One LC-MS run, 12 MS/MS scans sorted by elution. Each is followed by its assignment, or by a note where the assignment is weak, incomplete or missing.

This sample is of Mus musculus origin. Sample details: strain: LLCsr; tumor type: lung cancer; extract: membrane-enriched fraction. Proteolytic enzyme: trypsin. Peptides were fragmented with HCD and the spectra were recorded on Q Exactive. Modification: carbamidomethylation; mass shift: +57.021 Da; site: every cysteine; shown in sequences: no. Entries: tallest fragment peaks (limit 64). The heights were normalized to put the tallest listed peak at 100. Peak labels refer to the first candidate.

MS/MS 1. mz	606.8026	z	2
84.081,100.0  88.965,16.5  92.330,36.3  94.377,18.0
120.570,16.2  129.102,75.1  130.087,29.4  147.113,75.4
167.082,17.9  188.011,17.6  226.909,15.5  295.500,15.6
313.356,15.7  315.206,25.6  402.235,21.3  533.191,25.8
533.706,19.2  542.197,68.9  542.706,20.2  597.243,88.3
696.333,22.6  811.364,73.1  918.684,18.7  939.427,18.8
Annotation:
147.113,y1
315.206,y3
402.235,y4
696.333,b7
811.364,b8
129.102,y1-H2O
130.087,y1-NH3
84.081,immonium K-NH3
Proposed sequence: GRQPGAEDSPAK, 0.90
Modifications: none
From protein: Sphingosine-1-phosphate phosphatase 1 (Sgpp1, Q9JI99)
Protein positions: 57-68
Neutral mass: 1211.591 Da
Residues the ladder does not order: G1-E7, P10-A11

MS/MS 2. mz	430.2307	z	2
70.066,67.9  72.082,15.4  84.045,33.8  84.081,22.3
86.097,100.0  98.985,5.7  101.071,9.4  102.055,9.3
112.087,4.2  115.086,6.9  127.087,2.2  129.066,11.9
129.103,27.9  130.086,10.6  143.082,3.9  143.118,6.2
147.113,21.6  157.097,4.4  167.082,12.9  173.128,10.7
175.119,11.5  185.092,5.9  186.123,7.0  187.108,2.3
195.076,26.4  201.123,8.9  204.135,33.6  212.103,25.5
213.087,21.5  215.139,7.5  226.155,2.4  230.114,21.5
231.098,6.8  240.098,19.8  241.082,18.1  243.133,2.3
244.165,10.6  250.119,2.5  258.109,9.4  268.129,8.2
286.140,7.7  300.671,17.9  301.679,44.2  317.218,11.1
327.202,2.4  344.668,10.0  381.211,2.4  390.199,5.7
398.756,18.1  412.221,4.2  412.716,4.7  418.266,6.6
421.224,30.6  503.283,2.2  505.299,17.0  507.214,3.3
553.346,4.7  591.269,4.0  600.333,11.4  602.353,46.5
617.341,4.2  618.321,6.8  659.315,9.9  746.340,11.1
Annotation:
147.113,y1
204.135,y2
317.218,y3
418.266,y4
505.299,y5
602.353,y6
301.679,y6++
258.109,b2
129.103,y1-H2O
130.086,y1-NH3
186.123,y2-H2O
187.108,y2-NH3
201.123,y4-NH3++
240.098,b2-H2O
241.082,b2-NH3
101.071,a1
230.114,a2
421.224,precursor-H2O++
157.097,int. PS-CO
167.082,int. PS-H2O
185.092,int. PS
215.139,int. TL
268.129,int. PST-H2O
286.140,int. PST
70.066,immonium P
84.045,immonium E-H2O
84.081,immonium K-NH3
86.097,immonium L/I
102.055,immonium E
Proposed sequence: QEPSTLGK, 0.99
Modifications: none
From protein: Proliferation marker protein Ki-67 (Mki67, E9PVX6)
Neutral mass: 858.447 Da
Residues the ladder does not order: Q1-E2

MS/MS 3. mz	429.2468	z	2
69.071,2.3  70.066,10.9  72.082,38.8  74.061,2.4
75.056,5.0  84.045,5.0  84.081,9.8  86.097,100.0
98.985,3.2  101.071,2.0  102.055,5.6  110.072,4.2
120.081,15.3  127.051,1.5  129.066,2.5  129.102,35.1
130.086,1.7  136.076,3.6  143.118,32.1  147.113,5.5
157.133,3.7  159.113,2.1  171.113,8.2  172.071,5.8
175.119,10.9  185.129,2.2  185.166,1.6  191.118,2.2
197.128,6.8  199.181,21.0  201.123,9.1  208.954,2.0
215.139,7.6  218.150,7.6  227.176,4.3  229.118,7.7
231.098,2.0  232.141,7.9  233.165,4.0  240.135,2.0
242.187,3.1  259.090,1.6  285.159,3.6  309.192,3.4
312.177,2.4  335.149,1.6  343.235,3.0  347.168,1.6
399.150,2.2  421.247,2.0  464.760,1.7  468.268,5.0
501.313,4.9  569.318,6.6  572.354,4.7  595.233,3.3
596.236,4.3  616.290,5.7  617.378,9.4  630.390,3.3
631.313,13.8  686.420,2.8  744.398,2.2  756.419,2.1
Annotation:
175.119,y1
232.141,y2
347.168,y3
631.313,y6
744.398,y7
227.176,b2
199.181,a2
86.097,immonium L/I
Proposed sequence: LLGNIDGR, 0.98
Modifications: none
From protein: Acetyl-coenzyme A transporter 1 (Slc33a1, Q99J27)
Protein positions: 165-172
Neutral mass: 856.479 Da
Residues the ladder does not order: G3-I5

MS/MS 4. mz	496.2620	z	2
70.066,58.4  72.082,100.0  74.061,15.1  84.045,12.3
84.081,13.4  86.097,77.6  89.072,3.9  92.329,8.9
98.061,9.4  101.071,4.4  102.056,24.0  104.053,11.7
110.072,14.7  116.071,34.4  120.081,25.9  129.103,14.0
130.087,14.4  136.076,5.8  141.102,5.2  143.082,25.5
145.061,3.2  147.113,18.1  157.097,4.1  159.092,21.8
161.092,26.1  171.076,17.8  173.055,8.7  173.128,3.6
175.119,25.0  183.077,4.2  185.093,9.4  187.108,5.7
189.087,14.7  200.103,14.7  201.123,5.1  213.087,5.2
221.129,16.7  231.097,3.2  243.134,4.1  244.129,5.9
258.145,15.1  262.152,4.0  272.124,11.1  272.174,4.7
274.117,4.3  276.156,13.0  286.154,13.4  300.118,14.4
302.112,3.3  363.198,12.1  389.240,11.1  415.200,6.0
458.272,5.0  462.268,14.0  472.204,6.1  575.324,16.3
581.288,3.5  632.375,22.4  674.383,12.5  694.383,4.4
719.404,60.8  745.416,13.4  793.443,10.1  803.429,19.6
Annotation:
147.113,y1
276.156,y2
389.240,y3
575.324,y4
674.383,y5
803.429,y6
189.087,b2
129.103,y1-H2O
130.087,y1-NH3
258.145,y2-H2O
171.076,b2-H2O
300.118,b3-H2O
161.092,a2
415.200,int. EVW
72.082,immonium V
74.061,immonium T
84.045,immonium E-H2O
84.081,immonium K-NH3
86.097,immonium L/I
102.056,immonium E
159.092,immonium W
Proposed sequence: STEVWIEK, 0.99
Modifications: none
From protein: Nesprin-2 (Syne2, Q6ZWQ0)
Protein positions: 3786-3793
Neutral mass: 990.509 Da
Residues the ladder does not order: S1-T2

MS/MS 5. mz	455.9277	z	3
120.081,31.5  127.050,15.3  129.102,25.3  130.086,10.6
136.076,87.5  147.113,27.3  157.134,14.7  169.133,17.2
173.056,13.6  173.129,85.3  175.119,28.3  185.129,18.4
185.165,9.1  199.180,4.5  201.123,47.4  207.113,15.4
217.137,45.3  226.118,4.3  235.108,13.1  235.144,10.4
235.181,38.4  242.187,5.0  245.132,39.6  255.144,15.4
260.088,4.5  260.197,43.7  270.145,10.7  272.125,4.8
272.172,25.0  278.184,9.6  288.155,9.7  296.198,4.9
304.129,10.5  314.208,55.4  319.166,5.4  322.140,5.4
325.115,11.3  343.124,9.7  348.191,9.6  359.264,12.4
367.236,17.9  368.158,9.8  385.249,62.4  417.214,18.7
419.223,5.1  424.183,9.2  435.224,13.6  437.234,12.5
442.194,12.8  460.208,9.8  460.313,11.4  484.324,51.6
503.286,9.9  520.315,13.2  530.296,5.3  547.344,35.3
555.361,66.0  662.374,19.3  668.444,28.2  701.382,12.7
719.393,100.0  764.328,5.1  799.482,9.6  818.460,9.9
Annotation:
147.113,y1
260.197,y2
359.264,y3
460.313,y4
547.344,y5
662.374,y6
719.393,y7
818.460,y8
201.123,b2
314.208,b3
385.249,b4
129.102,y1-H2O
130.086,y1-NH3
242.187,y2-H2O
701.382,y7-H2O
296.198,b3-H2O
367.236,b4-H2O
530.296,b5-H2O
173.129,a2
157.134,int. IA-CO
173.056,int. GD
185.129,int. IA
207.113,int. AY-CO
235.108,int. AY
260.088,int. GDS
270.145,int. STV-H2O
272.125,int. VGD
288.155,int. STV
348.191,int. IAY
136.076,immonium Y
Proposed sequence: SLIAYVGDSTVLK, 0.99
Modifications: none
From protein: Embigin (Emb, P21995)
Protein positions: 169-181
Neutral mass: 1364.761 Da
Residues the ladder does not order: S1-L2

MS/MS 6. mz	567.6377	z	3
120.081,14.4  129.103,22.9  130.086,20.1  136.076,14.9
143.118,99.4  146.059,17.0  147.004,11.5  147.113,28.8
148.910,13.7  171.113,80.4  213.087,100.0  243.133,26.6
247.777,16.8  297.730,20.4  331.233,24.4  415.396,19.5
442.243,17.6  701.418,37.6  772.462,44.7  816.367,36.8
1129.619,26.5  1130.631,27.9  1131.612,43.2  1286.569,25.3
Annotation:
147.113,y1
331.233,y3
701.418,y6
772.462,y7
243.133,b2
816.367,b7
129.103,y1-H2O
130.086,y1-NH3
Proposed sequence: LEEEIDSLAQELALK, 0.90
Modifications: none
From protein: Neural proliferation differentiation and control protein 1 (Npdc1, Q64322)
Protein positions: 95-109
Neutral mass: 1699.891 Da
Residues the ladder does not order: L1-E2, E3-S7, Q10-L12, A13-L14

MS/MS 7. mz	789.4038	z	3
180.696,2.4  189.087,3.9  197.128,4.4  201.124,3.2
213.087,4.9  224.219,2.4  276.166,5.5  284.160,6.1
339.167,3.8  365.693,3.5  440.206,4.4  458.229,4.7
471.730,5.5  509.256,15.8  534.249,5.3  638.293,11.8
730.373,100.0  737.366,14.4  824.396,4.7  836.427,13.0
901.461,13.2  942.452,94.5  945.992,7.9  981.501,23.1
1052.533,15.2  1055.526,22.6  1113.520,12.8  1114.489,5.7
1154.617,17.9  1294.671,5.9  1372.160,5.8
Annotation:
276.166,y2
534.249,y4
730.373,y6
365.693,y6++
942.452,y8
471.730,y8++
1055.526,y9
1154.617,y10
945.992,y16++
189.087,b2
1113.520,b10
284.160,b3-H2O
458.229,b5-H2O
197.128,int. PV
201.124,int. SL
213.087,int. PD
638.293,int. PPWQE
737.366,int. PPWQEV
Proposed sequence: TSLSSPPWQEVVLPDPVEETR, 0.90
Modifications: none
From protein: Large ribosomal subunit protein bL21m (Mrpl21, Q9D1N9)
Protein positions: 58-78
Neutral mass: 2365.190 Da
Residues the ladder does not order: T1-S2, L3-S5, P6-E10, P14-D15, P16-V17, T20-R21

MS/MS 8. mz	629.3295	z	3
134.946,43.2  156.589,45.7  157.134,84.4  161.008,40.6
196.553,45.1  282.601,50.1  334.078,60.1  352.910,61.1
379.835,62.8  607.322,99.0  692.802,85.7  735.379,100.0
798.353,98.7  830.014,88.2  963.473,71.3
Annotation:
607.322,y5
735.379,y6
963.473,y8
157.134,a2
Proposed sequence: ALEDPVGLQEVQDFIGR, 0.60; none of these, 0.40
Neutral mass: 1884.967 Da

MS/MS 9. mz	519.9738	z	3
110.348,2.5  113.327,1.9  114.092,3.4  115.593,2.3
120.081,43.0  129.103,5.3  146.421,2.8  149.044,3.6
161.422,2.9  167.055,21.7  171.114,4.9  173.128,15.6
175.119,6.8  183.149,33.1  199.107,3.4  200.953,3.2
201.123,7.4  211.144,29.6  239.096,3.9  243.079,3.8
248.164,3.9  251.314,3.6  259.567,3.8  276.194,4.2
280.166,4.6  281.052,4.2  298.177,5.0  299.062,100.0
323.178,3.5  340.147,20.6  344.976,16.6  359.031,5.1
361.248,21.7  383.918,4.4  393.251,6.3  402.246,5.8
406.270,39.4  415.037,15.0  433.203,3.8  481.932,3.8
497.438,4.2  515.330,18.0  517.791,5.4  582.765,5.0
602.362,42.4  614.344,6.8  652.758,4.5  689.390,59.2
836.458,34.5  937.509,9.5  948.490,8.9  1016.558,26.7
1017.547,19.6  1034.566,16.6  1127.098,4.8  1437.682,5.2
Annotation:
175.119,y1
402.246,y3
515.330,y4
602.362,y5
689.390,y6
836.458,y7
937.509,y8
1034.566,y9
201.123,b2
1016.558,y9-H2O
614.344,y11-NH3++
393.251,b4-H2O
173.128,a2
171.114,int. PT-CO
183.149,int. LP-CO
199.107,int. PT
211.144,int. LP
280.166,int. SLP-H2O
298.177,int. SLP
120.081,immonium F
Proposed sequence: ISLPLPTFSSLNLR, 0.90; ISPLLPTFSSLNLR, 0.05
Modifications: none
From protein: Vimentin (Vim, P20152)
Protein positions: 411-424
Neutral mass: 1556.900 Da
Residues the ladder does not order: I1-S2, L3-L5, N12-L13

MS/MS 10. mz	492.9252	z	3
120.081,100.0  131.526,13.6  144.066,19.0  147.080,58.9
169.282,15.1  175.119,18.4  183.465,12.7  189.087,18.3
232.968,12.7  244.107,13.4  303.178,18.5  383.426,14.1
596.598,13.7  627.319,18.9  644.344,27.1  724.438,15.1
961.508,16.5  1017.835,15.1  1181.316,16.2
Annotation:
175.119,y1
303.178,y2
644.344,y5
961.508,y8
627.319,y5-NH3
189.087,a2
244.107,int. WG
120.081,immonium F
Proposed sequence: DTLWGLFNNLQR, 0.90
Modifications: none
From protein: Mitochondrial antiviral-signaling protein (Mavs, Q8VCF0)
Protein positions: 53-64
Neutral mass: 1475.754 Da
Residues the ladder does not order: D1-W4, G5-F7, N8-L10

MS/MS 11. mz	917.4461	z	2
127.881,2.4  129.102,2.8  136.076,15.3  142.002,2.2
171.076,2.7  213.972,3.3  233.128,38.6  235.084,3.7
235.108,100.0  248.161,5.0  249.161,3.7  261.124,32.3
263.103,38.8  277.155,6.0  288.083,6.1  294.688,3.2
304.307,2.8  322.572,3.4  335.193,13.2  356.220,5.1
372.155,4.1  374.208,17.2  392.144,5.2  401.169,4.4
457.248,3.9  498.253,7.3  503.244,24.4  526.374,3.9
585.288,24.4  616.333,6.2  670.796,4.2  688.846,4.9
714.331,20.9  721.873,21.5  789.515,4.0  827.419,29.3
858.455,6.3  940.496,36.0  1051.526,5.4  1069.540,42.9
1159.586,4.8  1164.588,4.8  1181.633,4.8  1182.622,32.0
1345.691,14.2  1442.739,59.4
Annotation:
248.161,y2
335.193,y3
498.253,y4
585.288,y5
714.331,y6
827.419,y7
940.496,y8
1069.540,y9
1182.622,y10
1345.691,y11
1442.739,y12
721.873,y12++
263.103,b2
392.144,b3
129.102,y1-H2O
1051.526,y9-H2O
235.108,a2
233.128,int. PY-CO
249.161,int. YL-CO
261.124,int. PY
277.155,int. YL
356.220,int. LEI
374.208,int. PYL
616.333,int. PYLEI
136.076,immonium Y
Proposed sequence: DFEPYLEILESYSTK, 0.99
Modifications: none
From protein: Sphingosine-1-phosphate lyase 1 (Sgpl1, Q8R0X7)
Protein positions: 11-25
Neutral mass: 1832.878 Da
Residues the ladder does not order: D1-F2, T14-K15

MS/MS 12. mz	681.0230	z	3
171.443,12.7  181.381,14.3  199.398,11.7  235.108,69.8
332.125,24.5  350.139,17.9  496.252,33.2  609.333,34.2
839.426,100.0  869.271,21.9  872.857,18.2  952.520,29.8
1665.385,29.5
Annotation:
496.252,y4
609.333,y5
839.426,y7
952.520,y8
350.139,b3
332.125,b3-H2O
235.108,a2
Proposed sequence: DFSLILDDVAITELSFSR, 0.90
Modifications: none
From protein: Prohibitin-2 (Phb2, O35129)
Protein positions: 174-191
Neutral mass: 2040.047 Da
Residues the ladder does not order: D1-S3, L4-A10, T12-E13, S15-R18